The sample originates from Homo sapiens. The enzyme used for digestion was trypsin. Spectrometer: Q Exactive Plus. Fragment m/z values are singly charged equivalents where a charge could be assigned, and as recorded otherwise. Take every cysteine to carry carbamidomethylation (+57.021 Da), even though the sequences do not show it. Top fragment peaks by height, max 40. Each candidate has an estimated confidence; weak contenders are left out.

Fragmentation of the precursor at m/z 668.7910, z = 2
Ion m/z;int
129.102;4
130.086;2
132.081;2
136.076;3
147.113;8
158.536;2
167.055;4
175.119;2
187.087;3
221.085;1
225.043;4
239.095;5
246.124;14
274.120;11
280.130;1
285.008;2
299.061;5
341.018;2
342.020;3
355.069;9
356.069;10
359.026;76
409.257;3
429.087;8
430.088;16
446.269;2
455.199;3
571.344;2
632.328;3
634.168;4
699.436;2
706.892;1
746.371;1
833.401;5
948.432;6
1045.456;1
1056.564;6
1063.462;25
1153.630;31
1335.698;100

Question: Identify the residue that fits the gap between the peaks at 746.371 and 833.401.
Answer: The spacing of 87.030 matches serine (S), whose residue mass is 87.032.

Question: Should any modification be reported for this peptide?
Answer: No, there is none to report.

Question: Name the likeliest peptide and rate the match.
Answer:
  SWDDSNADTGLR	firm

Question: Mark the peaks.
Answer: 175.119 -> y1, 446.269 -> y4, 632.328 -> y6, 746.371 -> y7, 833.401 -> y8, 948.432 -> y9, 1063.462 -> y10, 274.120 -> b2, 1045.456 -> y10-18, 246.124 -> a2

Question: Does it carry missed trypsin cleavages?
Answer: None were missed.

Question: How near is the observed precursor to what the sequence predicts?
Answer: Against the calculated m/z of 668.7918, the error is -1.3 ppm.